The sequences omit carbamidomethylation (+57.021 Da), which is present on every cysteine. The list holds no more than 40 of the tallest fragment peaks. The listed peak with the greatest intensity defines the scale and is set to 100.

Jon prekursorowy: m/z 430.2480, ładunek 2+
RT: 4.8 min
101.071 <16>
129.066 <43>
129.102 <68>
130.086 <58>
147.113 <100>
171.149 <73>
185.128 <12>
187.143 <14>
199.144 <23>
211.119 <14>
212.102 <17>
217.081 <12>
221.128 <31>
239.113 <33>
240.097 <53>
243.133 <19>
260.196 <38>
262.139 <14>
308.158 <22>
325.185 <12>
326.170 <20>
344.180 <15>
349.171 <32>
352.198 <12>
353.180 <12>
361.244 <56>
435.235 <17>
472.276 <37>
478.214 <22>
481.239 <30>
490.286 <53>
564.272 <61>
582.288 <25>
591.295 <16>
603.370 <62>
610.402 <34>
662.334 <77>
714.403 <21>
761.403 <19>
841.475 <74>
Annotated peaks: 147.113 y1 | 260.196 y2 | 361.244 y3 | 490.286 y4 | 603.370 y5 | 129.102 y1-H2O | 130.086 y1-NH3 | 472.276 y4-H2O | 714.403 y6-NH3 | 239.113 b2-H2O | 240.097 b2-NH3 | 352.198 b3-H2O | 353.180 b3-NH3 | 481.239 b4-H2O | 582.288 b5-H2O | 101.071 a1 | 243.133 int. LE | 326.170 int. LET-H2O | 344.180 int. LET
Best match: QQLETLK [almost certain]
Modifications: none | Chemical formula: C37H66N10O13 | Theoretical neutral mass: 858.4811 Da | Matched intensity: 53% | Bond coverage: 5 of 6 | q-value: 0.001 | Residues the ladder does not order: none

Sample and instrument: Conditions of this sample: material: cells. The protein sample was treated with trypsin for digestion. The instrument was Orbitrap Fusion Lumos.